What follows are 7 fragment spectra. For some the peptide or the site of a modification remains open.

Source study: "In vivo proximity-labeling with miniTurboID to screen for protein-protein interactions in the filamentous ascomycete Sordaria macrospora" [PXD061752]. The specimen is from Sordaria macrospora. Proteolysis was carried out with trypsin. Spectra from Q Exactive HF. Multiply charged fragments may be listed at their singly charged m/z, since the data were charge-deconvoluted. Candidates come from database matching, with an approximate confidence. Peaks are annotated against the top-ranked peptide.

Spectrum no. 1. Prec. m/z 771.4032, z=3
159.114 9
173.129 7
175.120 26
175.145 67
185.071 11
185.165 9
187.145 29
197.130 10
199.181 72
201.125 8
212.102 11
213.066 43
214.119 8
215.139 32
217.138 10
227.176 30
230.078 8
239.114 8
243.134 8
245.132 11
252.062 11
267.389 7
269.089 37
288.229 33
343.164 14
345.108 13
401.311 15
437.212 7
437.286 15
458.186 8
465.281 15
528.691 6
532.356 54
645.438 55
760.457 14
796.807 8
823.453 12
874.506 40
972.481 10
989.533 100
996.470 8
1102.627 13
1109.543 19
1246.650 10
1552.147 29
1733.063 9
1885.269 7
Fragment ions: no ion series assigned
Top hit: no confident match

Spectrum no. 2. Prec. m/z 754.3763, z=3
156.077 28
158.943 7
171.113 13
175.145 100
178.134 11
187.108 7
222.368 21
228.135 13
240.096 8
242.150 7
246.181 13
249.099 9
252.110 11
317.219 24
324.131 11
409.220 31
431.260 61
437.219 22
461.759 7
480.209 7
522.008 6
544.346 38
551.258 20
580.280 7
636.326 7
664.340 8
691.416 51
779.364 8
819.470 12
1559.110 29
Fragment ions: no ion series assigned
Top hit: unidentified

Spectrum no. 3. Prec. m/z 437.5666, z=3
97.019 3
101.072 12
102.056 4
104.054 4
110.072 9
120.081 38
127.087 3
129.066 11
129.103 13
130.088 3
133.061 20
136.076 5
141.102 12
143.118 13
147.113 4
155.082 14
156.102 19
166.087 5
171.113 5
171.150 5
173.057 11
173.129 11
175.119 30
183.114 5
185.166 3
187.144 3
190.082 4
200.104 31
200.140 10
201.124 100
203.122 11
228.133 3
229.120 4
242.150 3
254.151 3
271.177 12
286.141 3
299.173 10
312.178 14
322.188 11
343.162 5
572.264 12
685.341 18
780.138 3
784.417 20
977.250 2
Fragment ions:
m/z 102.06: imm E
m/z 104.05: imm M
m/z 110.07: imm H
m/z 175.12: y1
m/z 200.10: GAA internal
m/z 201.12: a2
m/z 229.12: b2
m/z 242.15: IGA internal
m/z 286.14: b3
m/z 299.17: GAAV internal
m/z 312.18: y2
m/z 572.26: y4
m/z 685.34: y5
m/z 784.42: y6
Top hit: DIGAAVVIMEHR
ID confidence: strong, 90%
Next best: -
Formula: C56H95N17O17S; Backbone bonds with an ion: 7 of 11; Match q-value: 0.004

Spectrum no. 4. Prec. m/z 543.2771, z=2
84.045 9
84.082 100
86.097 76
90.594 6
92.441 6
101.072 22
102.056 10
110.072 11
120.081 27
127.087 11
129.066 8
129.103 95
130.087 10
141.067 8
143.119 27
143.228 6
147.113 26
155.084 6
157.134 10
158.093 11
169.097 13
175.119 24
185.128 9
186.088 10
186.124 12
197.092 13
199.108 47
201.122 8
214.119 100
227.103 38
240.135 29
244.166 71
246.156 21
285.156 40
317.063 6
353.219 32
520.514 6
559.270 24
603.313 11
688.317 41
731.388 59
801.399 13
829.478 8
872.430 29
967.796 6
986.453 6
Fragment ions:
m/z 84.05: imm E-H2O
m/z 84.08: imm K-NH3
m/z 86.10: imm L/I
m/z 102.06: imm E
m/z 129.10: y1-H2O
m/z 130.09: y1-NH3
m/z 147.11: y1
m/z 186.12: a2
m/z 197.09: b2-NH3
m/z 214.12: b2
m/z 244.17: y2
m/z 285.16: b3
m/z 559.27: y5
m/z 688.32: y6
m/z 801.40: y7
m/z 872.43: y8
Top hit: VNALEGEEPK
ID confidence: very strong, 98%
Next best: -
Formula: C46H76N12O18; Backbone bonds with an ion: 6 of 9; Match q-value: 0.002

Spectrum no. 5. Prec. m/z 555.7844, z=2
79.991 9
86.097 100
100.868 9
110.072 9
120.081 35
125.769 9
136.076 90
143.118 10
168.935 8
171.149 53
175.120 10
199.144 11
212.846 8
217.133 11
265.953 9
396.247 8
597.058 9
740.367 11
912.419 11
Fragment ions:
m/z 120.08: imm F
m/z 171.15: a2
m/z 175.12: y1
m/z 199.14: b2
m/z 740.37: y6
m/z 912.42: y8
Top hit: VVGDFGDFVR
ID confidence: weak, 55%
Next best: -

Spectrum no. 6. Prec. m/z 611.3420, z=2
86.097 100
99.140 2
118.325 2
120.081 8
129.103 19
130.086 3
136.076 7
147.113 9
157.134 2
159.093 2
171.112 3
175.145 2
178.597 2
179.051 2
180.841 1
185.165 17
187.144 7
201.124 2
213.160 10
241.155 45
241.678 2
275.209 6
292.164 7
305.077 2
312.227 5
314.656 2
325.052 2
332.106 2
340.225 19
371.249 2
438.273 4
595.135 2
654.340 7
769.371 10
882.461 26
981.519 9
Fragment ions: no ion series assigned
Top hit: no confident match

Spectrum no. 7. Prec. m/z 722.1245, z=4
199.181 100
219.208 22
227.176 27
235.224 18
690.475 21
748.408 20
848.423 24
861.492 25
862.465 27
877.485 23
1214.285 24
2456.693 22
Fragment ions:
m/z 199.18: a2
m/z 227.18: b2
m/z 748.41: y6
m/z 861.49: y7
Top hit: LLYDTLQNILM[Oxidation]GYDNQIIMQQTLK
ID confidence: weak, 55%
Next best: -